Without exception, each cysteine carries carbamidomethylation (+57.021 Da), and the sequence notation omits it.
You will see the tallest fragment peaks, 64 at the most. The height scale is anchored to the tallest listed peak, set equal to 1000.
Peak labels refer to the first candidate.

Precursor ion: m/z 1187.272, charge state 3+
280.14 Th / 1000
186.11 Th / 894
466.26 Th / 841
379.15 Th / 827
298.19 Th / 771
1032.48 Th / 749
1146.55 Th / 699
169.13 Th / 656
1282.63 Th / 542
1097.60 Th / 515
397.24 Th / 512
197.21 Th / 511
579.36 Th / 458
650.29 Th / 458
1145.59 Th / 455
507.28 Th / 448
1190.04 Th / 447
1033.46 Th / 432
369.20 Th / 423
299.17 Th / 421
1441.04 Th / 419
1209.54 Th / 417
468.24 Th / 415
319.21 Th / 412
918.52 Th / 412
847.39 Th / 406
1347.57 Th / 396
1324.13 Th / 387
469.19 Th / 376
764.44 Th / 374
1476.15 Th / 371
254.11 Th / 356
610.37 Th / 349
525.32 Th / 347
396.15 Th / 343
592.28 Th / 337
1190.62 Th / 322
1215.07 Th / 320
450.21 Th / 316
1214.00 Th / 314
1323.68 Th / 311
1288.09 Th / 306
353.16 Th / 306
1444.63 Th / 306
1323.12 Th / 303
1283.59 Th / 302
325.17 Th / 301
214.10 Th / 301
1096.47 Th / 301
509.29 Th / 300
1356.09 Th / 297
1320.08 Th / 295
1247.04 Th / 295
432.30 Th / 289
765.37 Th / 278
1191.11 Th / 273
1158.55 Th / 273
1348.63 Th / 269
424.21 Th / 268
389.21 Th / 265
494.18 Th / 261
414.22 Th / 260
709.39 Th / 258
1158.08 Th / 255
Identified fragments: 186.11: a2+ | 214.10: b2+ | 319.21: y3+ | 466.26: y4+ | 494.18: b5-NH3+ | 579.36: y5+ | 610.37: b6+ | 650.29: y6+ | 709.39: y13++ | 764.44: y7+ | 1096.47: y10+ | 1190.04: y23++ | 1209.54: y11+ | 1320.08: y25++ | 1476.15: y29++
Candidates, best first:
1. NVPVTVAGIAFLSGGQSIEQSSAHLNAM(+15.99)NALFGSR: probable, 90%
Backbone bonds with an ion: 12 of 34
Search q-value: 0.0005
From protein: Probable fructose-bisphosphate aldolase class 1 (Tery_1687, Q114W6)
Organism: Trichodesmium erythraeum
Precursor neutral mass: 3558.794 Da
Order not shown by the fragments: N1-V2, P3-V6, A7-A10, F11-L12, S13-S22, A23-H24, N26-M28, G33-R35

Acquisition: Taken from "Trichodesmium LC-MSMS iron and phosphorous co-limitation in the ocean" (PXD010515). The origin of the sample is Trichodesmium erythraeum IMS101. Sample details: strain: IMS101. Protein cleavage by trypsin. The measurements were made on Orbitrap Fusion. Fragment masses are of low resolution, good to about 0.5 m/z.